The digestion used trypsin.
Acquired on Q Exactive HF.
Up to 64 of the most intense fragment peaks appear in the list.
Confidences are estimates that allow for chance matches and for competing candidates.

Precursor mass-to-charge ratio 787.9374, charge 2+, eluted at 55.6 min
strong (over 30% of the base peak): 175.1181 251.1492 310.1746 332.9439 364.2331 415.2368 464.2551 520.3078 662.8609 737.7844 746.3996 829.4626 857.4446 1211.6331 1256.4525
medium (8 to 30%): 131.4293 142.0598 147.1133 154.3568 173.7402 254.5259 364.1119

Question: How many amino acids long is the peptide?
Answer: Residue count: 13.

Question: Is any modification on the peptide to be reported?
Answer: The answer is no.

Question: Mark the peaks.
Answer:
147.11 → y1
251.15 → b2
310.17 → y2
364.23 → b3
415.24 → b7++
520.31 → y4
662.86 → y11++
746.40 → y6
829.46 → b7
857.44 → y7-NH3
1211.63 → y10

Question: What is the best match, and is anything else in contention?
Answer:
1. IHLHSLQPEPIYK (confident, 99%)

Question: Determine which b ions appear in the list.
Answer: b2, b3 and b7.